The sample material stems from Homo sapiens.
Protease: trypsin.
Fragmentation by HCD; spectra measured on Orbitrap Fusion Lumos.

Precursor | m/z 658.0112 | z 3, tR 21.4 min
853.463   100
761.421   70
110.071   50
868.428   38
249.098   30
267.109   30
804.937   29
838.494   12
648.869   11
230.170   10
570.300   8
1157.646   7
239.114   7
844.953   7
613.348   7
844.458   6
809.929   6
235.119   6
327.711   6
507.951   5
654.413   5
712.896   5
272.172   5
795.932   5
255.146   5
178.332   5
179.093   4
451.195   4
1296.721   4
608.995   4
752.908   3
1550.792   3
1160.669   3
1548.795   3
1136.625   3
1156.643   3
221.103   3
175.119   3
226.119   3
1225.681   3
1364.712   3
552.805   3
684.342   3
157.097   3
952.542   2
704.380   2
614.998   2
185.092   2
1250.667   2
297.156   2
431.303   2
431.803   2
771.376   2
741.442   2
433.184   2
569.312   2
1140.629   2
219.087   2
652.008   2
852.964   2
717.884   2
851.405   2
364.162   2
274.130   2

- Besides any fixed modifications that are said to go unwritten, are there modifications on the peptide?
  Yes. On the peptide: acetylation on the N-terminus and a TMT 6/10/11-plex tag on K8.

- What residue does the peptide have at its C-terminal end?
  Arginine (R)

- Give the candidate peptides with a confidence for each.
  * [+42.0106]-SHPSPQAK[+229.1629]PSNPSNPR (near certain, 99%)

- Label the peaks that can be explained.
  imm. H: 110.07
internal PS-CO: 157.10
y1: 175.12
internal PS: 185.09
internal PQ: 226.12
intact tag: 230.17
internal HP: 235.12
a2: 239.11
b2-H2O: 249.10
y2-NH3: 255.15
b2: 267.11
y2: 272.17
internal PQA: 297.16
b3: 364.16
b4-H2O: 433.18
b4: 451.20
b8++: 552.81
y14+++: 569.31
y5: 570.30
y9++: 613.35
y15+++: 615.00
y10++: 648.87
precursor-H2O+++: 652.01
internal PQAK[+229.1629]: 654.41
y6: 684.34
y11-NH3++: 704.38
y11++: 712.90
y12-NH3++: 752.91
y12++: 761.42
y7: 771.38
y13-H2O++: 795.93
y13++: 804.94
internal PSPQAK[+229.1629]: 838.49
y14-H2O++: 844.46
y14-NH3++: 844.95
y8-NH3: 851.41
y14++: 853.46
y8: 868.43
y9: 1225.68
y10: 1296.72